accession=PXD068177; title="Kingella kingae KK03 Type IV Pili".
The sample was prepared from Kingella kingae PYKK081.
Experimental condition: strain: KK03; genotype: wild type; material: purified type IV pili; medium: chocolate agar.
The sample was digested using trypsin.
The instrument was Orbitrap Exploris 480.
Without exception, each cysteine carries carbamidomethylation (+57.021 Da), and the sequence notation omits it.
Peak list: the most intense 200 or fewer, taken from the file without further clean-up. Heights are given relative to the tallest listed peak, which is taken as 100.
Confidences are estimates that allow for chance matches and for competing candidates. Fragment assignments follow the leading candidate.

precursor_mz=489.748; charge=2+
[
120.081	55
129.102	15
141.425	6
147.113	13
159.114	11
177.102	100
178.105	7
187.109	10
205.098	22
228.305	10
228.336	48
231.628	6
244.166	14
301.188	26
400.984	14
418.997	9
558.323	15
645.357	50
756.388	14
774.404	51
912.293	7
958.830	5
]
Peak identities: imm F (120.081), y1-H2O (129.102), y1 (147.113), a2 (177.102), a2 isotope (178.105), b2 (205.098), y2 (244.166), y3 (301.188), y6 (558.323), y7 (645.357), y8-H2O (756.388), y8 (774.404)
Likeliest peptide: GFESGSLGPK (confident)
Mods: none
Chemical formula: C43H67N11O15
Share of listed intensity explained: 75%
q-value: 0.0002
From protein: Outer membrane protein assembly factor BamA (bamA, A0AAX2J2Y1)
Position in protein: 703-712
Protein's organism: Kingella kingae
Residues the ladder does not order: G1-F2, G5-L7